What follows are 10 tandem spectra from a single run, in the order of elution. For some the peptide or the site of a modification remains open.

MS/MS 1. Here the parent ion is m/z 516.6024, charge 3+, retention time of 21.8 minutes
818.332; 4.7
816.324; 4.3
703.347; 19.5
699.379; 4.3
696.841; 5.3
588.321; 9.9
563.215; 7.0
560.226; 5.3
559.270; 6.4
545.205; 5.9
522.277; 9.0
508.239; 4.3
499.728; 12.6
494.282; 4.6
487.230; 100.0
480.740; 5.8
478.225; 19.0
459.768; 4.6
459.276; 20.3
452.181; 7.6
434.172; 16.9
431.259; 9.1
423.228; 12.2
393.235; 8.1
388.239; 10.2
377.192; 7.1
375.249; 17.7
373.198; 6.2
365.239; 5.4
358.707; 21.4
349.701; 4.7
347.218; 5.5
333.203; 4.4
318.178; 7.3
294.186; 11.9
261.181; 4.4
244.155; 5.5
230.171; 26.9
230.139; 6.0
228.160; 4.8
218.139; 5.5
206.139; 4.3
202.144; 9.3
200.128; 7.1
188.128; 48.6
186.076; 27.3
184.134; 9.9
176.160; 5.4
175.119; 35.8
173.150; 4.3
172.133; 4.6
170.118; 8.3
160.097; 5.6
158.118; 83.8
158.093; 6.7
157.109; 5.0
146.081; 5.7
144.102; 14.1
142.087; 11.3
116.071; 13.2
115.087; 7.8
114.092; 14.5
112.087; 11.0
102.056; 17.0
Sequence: [+229.1629]-GTAEDEERLE[+14.0157]R - fairly high
Mods: a TMT 6/10/11-plex tag on the N-terminus and methylation on E10 | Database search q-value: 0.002 | Protein match: Carnosine N-methyltransferase (Carnmt1, Q80UY1)
Peak identities: y1 175.12, tag ion 230.17, y5(2+) 358.71, b3 459.28, b5 703.35, imm. E 102.06, y6(2+) 423.23, y4(2+) 294.19, imm. R-NH3 112.09, b2 388.24, b4 588.32, y3 431.26, y2 318.18, y1-NH3 158.09, b8(2+) 559.27, y7(2+) 480.74, y1-H2O 157.11, y5-H2O(2+) 349.70, y5-NH3 699.38

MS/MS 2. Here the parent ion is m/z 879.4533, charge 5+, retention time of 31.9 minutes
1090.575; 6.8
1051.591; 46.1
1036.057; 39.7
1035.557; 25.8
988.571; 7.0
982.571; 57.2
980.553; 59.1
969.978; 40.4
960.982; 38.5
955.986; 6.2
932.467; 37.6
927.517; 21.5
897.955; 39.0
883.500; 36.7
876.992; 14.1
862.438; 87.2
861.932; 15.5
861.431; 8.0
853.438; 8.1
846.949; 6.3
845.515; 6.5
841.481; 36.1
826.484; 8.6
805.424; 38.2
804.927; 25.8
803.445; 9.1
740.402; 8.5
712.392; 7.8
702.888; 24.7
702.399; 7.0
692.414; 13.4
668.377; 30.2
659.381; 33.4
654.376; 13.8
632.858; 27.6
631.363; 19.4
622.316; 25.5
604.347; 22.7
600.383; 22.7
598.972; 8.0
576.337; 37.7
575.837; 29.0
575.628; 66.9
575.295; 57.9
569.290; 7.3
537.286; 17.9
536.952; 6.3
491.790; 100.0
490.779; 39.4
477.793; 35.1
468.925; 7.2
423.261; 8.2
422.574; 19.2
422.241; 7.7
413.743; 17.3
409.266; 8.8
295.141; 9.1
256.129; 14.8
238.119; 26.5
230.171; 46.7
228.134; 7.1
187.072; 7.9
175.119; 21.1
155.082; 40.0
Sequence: [+229.1629]-EK[+229.1629]EHPAGGASGEDASGPGTQSETAGK[+229.1629]TDAPGPELQALR picked at isotope +2 - fairly high or [+229.1629]-EK[+229.1629]EHPAGGASGEDASGPGTQ[+0.9840]SETAGK[+229.1629]TDAPGPELQALR picked at isotope +1 - very low
Deamidation and a 13C precursor both add about 1 Da.
Mods: a TMT 6/10/11-plex tag on the N-terminus, a TMT 6/10/11-plex tag on K2 and a TMT 6/10/11-plex tag on K26 | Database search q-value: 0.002 | Protein match: Nuclear mitotic apparatus protein 1 (Numa1, E9Q7G0)
Peak identities, assuming the first: b4(2+) 491.79, b13(2+) 862.44, b13(3+) isotope 575.63, y9 980.55, b13(3+) 575.30, b4 982.57, tag ion 230.17, y10 1051.59, b16(2+) 969.98, internal GP 155.08, y18(2+) isotope 1036.06, y9(2+) 490.78, b14(2+) 897.96, b16-H2O(2+) 960.98, b12(2+) isotope 805.42, b6(2+) isotope 576.34, b15-H2O(2+) 932.47, y8 883.50, y14(2+) 841.48, b9(2+) 668.38, b6(2+) 575.84, b8(2+) 632.86, internal PGT-H2O 238.12, b12(2+) 804.93, y18(2+) 1035.56, internal PGPELQ 622.32, b10-H2O(2+) 702.89, b7(2+) 604.35, y5 600.38, y16(2+) 927.52, y1 175.12, internal GK[+229.1629]TD 631.36, b8(3+) isotope 422.57, b12(3+) isotope 537.29, y7(2+) 413.74, internal PGT 256.13, y15(2+) 876.99, y7 826.48, b11(2+) 740.40, b3(2+) 423.26, b13-H2O(2+) 853.44, b14(3+) 598.97, internal GE 187.07, b8(3+) 422.24, y19-H2O(2+) 1090.58, b3 845.52, b12(3+) 536.95

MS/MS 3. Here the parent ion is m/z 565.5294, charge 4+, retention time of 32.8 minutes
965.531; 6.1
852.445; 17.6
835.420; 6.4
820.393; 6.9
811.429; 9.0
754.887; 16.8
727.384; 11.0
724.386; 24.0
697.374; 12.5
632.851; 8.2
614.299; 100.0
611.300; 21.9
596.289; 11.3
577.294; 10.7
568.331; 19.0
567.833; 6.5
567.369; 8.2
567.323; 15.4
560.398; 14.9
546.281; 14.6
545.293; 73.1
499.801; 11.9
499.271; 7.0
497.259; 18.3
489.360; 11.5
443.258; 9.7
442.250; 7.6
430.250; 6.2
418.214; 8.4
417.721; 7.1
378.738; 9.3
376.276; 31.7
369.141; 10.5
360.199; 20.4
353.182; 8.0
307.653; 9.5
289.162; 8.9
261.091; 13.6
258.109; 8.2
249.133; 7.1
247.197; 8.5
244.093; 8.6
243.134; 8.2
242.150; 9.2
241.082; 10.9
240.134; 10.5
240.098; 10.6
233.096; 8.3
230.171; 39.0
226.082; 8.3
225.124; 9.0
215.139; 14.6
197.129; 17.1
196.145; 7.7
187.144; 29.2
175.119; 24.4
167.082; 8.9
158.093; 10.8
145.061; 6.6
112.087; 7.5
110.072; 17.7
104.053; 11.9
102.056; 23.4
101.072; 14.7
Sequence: [+229.1629]-M[+15.9949]EGDLNEMEIQLNHANR - low or [+229.1629]-MEGDLNEM[+15.9949]EIQLNHANR - very low
These differ only in where the modification sits.
Peak identities, assuming the first: b4-CH4SO 614.30, tag ion 230.17, y1 175.12, y6 724.39, imm. E 102.06, y5 611.30, y3 360.20, y4 497.26, imm. H 110.07, y7 852.45, imm. Q 101.07, imm. M 104.05, b5-CH4SO 727.38, y1-NH3 158.09, y2 289.16, y7-NH3(2+) 418.21, b2-CH4SO 442.25, imm. R-NH3 112.09, y4(2+) 249.13, b3-CH4SO 499.27, y7-NH3 835.42, y8 965.53

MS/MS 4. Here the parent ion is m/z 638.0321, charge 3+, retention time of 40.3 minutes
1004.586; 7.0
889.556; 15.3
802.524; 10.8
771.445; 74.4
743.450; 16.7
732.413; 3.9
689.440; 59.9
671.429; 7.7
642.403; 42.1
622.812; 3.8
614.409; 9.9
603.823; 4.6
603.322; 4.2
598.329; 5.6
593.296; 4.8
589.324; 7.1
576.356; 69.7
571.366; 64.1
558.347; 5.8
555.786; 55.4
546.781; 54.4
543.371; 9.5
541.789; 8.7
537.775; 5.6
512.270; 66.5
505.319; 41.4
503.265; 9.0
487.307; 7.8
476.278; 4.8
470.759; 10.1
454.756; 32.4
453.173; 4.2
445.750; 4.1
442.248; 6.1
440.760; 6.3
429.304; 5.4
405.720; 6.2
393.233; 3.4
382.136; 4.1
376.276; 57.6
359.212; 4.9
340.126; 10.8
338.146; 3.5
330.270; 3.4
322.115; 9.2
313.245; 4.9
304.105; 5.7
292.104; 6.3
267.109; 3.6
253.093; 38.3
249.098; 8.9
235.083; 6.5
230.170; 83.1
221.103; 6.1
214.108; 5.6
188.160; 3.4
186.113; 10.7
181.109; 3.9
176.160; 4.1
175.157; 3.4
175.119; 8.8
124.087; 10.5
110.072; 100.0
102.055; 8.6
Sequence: [+229.1629]-LK[+100.0160]AEHDSILAEK[+229.1629] - fairly high
Mods: a TMT 6/10/11-plex tag on the N-terminus, succinylation on K2 and a TMT 6/10/11-plex tag on K12 | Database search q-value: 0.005 | Protein match: Threonine--tRNA ligase 1, cytoplasmic (Tars1, Q9D0R2)
Peak identities: imm. H 110.07, tag ion 230.17, b4 771.45, y3 576.36, b6(2+) 512.27, b2 571.37, y4 689.44, y1 376.28, b7(2+) 555.79, b7-H2O(2+) 546.78, b3 642.40, y2 505.32, internal HD 253.09, b5(2+) 454.76, a4 743.45, y6 889.56, internal HDS 340.13, y5 802.52, a3 614.41, a2 543.37, internal HDS-H2O 322.12, b6-H2O(2+) 503.27, internal EH-H2O 249.10, imm. E 102.06, y2-H2O 487.31, y4-H2O 671.43, y7 1004.59, y3-H2O 558.35, b8-H2O(2+) isotope 603.82, b8-H2O(2+) 603.32, internal AEHD 453.17, internal EHD 382.14, b5-H2O(2+) 445.75, internal EH 267.11, internal AEH 338.15

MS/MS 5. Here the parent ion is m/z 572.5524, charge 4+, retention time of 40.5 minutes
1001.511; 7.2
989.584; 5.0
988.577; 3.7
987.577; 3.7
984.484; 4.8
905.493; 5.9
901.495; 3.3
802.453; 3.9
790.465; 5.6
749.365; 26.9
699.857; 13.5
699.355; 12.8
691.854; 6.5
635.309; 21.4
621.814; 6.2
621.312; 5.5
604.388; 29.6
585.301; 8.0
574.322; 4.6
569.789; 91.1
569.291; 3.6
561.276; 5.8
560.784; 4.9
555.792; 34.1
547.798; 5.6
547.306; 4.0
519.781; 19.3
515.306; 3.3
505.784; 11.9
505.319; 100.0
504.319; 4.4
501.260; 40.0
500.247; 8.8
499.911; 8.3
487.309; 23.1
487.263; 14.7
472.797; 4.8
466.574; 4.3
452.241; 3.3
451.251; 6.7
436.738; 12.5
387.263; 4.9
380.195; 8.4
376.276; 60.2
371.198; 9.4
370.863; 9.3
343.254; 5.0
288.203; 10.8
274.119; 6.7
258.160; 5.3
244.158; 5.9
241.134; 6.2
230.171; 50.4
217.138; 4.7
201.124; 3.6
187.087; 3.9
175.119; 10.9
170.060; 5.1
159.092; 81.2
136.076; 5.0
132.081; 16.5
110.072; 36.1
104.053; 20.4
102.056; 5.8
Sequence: [+229.1629]-RK[+100.0160]EEEHMIDWVEK[+229.1629] - fairly high
Mods: a TMT 6/10/11-plex tag on the N-terminus, succinylation on K2 and a TMT 6/10/11-plex tag on K13 | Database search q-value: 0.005 | Protein match: ATP synthase peripheral stalk subunit b, mitochondrial (Atp5pb, Q9CQQ7)
Peak identities: y2 505.32, b6(2+) 569.79, imm. W 159.09, y1 376.28, tag ion 230.17, b5(2+) 501.26, imm. H 110.07, y3 604.39, b9(2+) 749.37, y2-H2O 487.31, b7(2+) 635.31, imm. M 104.05, y9-NH3(2+) 699.86, y9-H2O(2+) 699.36, b4(2+) 436.74, b9(3+) isotope 500.25, b6(3+) 380.20, b9(3+) 499.91, b5 1001.51, b8(2+) 691.85, y2-H2O(2+) 244.16, y5 905.49, imm. E 102.06, b6-NH3(2+) 561.28, y4 790.47, b6-H2O(2+) 560.78, b5-NH3 984.48

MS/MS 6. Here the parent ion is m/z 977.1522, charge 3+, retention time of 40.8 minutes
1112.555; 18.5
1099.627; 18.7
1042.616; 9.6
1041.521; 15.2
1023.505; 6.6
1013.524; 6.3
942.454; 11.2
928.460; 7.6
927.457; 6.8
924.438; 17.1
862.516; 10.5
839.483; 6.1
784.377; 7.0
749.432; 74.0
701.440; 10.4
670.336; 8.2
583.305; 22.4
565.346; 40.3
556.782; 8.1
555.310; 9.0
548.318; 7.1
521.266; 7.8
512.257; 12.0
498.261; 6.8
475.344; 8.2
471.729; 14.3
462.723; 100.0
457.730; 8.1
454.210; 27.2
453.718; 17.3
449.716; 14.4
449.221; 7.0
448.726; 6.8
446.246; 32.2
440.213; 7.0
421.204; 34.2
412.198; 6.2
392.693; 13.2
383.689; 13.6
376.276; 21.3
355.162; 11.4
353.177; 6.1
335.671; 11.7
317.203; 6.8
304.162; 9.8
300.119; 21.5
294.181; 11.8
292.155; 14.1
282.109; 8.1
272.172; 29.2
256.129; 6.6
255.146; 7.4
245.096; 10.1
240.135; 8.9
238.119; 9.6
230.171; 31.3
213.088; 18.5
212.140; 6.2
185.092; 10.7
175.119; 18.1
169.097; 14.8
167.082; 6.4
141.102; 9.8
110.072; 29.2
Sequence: [+229.1629]-SEHSNGTVAPDSPAADGPM[+15.9949]LPSPPVPR picked at isotope +1 - medium or [+229.1629]-SEHSNGTVAP[+15.9949]DSPAADGPMLPSPPVPR picked at isotope +1 - very low or [+229.1629]-SEHSNGTVAPDSP[+15.9949]AADGPMLPSPPVPR picked at isotope +1 - very low or [+229.1629]-SEHSNGTVAPDSPAADGP[+15.9949]MLPSPPVPR picked at isotope +1 - very low
These differ only in where the modification sits.
Protein match: Junctophilin-2 (Jph2, Q9ET78)
Peak identities, assuming the first: b7-H2O(2+) 462.72, y7 749.43, y5 565.35, b6(2+) 421.20, b2 446.25, tag ion 230.17, imm. H 110.07, y2 272.17, b3 583.31, internal PDS 300.12, y11-CH4SO 1099.63, internal PD 213.09, b9 1112.56, y1 175.12, b7-H2O 924.44, b8 1041.52, internal AP 169.10, b7(2+) 471.73, b3(2+) 292.16, b5-H2O(2+) 383.69, b5(2+) 392.69, b8-H2O(2+) 512.26, internal PPV 294.18, b4(2+) 335.67, internal PAAD 355.16, b7 942.45, internal SP 185.09, y8 862.52, internal PM[+15.9949] 245.10, internal AP-CO 141.10, internal SPA-H2O 238.12, a3 555.31, internal PAA 240.14, b4 670.34, b9(2+) 556.78, internal PDS-H2O 282.11, b8(2+) 521.27, y2-NH3 255.15, y5-NH3 548.32, b5 784.38, b1 317.20, internal SPA 256.13, b8-H2O 1023.51, internal SP-H2O 167.08, a8 1013.52, b6-H2O(2+) 412.20

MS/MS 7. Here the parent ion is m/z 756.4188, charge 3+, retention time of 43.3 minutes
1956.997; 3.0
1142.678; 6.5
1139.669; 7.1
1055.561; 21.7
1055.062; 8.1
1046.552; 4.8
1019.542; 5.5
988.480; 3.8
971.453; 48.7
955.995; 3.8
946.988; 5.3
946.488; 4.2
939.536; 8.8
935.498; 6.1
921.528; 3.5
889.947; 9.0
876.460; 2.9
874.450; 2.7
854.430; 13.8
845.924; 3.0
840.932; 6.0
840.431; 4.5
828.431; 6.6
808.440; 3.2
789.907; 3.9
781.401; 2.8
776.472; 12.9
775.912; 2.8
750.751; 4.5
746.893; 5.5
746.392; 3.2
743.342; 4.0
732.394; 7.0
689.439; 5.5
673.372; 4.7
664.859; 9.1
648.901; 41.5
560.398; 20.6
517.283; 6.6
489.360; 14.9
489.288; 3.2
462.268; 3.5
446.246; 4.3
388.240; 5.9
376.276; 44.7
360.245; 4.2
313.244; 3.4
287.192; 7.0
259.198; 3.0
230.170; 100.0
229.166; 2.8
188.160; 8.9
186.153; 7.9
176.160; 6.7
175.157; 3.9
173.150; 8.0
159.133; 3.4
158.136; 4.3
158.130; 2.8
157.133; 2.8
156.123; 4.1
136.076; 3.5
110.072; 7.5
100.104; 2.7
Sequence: [+229.1629]-GTED[-18.0106]ELDK[+229.1629]YSEALK[+229.1629] - medium or [+229.1629]-GTEDELD[-18.0106]K[+229.1629]YSEALK[+229.1629] - very low or [+229.1629]-GTEDE[-18.0106]LDK[+229.1629]YSEALK[+229.1629] - very low
These differ only in where the modification sits.
Peak identities, assuming the first: tag ion 230.17, b7 971.45, y1 376.28, y7(2+) 648.90, y3 560.40, y2 489.36, b11(2+) 854.43, y5 776.47, b8(2+) 664.86, b12(2+) 889.95, y6 939.54, b1 287.19, b3 517.28, b2 388.24, y4 689.44, b9(2+) isotope 746.89, b13(2+) isotope 946.99, a2 360.25, b13(2+) 946.49, b5 743.34, b10(2+) 789.91, y6-H2O 921.53, imm. Y 136.08, a3 489.29, b9(2+) 746.39, a1 259.20, b10-NH3(2+) 781.40

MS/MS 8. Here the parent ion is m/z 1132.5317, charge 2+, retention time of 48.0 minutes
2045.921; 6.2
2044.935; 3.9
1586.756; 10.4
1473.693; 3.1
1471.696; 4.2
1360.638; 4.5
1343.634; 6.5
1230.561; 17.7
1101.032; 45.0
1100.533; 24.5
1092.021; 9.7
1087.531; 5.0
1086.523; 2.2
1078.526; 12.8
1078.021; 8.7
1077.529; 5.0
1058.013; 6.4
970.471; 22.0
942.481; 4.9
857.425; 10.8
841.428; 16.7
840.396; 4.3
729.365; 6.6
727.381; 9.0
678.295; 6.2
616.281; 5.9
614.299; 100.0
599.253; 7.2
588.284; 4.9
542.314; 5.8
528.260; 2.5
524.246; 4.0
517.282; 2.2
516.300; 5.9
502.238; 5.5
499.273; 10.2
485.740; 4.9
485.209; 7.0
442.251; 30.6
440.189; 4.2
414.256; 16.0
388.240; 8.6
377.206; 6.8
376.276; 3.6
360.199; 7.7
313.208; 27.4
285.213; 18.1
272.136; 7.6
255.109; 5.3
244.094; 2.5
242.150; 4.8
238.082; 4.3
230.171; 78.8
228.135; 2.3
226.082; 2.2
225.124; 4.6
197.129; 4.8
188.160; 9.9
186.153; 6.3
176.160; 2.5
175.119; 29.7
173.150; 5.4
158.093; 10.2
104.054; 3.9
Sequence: no confident match

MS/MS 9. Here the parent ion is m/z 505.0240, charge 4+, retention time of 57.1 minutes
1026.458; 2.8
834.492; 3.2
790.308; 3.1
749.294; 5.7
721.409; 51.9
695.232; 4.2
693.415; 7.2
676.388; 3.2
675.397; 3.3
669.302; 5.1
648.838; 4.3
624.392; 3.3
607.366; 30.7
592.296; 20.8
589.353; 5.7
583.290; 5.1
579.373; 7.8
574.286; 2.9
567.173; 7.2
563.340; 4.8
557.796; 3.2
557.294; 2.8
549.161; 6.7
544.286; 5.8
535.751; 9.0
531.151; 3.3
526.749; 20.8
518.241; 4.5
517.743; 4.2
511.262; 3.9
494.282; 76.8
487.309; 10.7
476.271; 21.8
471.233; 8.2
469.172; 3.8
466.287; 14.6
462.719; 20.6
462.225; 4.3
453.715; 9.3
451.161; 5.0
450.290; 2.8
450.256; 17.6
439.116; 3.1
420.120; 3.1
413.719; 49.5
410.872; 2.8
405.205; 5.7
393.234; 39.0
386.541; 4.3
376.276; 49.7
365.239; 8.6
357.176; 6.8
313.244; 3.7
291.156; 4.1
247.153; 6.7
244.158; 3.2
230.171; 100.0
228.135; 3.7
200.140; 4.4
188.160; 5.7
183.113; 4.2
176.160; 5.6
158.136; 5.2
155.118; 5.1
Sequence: [+229.1629]-YTLNILEDIGGGQK[+229.1629] plus a calcium ion in place of two protons (+37.947 Da), site not determined - fairly high
Protein match: Plastin-2 (Lcp1, Q61233)
Peak identities: tag ion 230.17, b2 494.28, b4 721.41, y1 376.28, b1 393.23, b3 607.37, b2-H2O 476.27, y9(2+) 592.30, y8-H2O(2+) 526.75, y7-NH3(2+) 462.72, a2 466.29, y2-NH3 487.31, y8(2+) 535.75, a1 365.24, y7(2+) 471.23, a3 579.37, a4 693.42, b3-H2O 589.35, y9-H2O(2+) 583.29, internal LN-CO 200.14, y10(2+) 648.84, y7-H2O(2+) 462.23, internal LN 228.14, y5 675.40, y2-NH3(2+) 244.16, b5 834.49

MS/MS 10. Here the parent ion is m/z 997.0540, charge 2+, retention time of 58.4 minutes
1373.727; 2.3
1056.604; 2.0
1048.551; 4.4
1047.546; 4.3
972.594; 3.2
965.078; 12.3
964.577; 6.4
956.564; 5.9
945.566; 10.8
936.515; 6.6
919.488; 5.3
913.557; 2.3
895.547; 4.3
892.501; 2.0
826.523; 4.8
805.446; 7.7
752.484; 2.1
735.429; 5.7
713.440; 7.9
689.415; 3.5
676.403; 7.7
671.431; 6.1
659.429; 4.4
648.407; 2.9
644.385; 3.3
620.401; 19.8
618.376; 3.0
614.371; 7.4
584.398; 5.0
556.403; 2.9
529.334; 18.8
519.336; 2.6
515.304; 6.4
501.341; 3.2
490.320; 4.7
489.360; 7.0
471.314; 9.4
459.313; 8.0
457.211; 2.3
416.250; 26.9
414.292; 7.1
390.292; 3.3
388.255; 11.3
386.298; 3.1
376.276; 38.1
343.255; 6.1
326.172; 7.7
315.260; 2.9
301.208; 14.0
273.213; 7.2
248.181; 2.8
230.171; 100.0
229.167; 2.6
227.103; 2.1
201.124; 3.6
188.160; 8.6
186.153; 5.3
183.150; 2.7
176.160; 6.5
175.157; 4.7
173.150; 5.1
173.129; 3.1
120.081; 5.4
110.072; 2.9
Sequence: [+229.1629]-WLFENQPIDMIK[+229.1629] picked at isotope +1 - high
Mods: a TMT 6/10/11-plex tag on the N-terminus and a TMT 6/10/11-plex tag on K12 | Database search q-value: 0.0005 | Protein match: Xin actin-binding repeat-containing protein 2 (Xirp2, Q4U4S6)
Peak identities: tag ion 230.17, y1 376.28, b1 416.25, y3 620.40, b2 529.33, a1 388.26, y6 945.57, b4 805.45, b3 676.40, internal PID 326.17, y2 489.36, y4 735.43, imm. F 120.08, b5 919.49, b6 isotope 1048.55, b6 1047.55, a2 501.34, a3 648.41, internal PIDM 457.21, y7-NH3 1056.60

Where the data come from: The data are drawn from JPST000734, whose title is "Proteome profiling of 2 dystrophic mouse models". Sample: Mus musculus. Sample conditions: strain: C57BL/6 background; material: tibialis anterior muscle; health: mixed: healthy and Duchenne muscular dystrophy models; multiplexed genotypes: wild type, mdx, mdx52 (3 mice each); fraction: IEF fraction 43. Peptides were produced with trypsin as the protease. Which instrument and fragmentation? Q Exactive and HCD.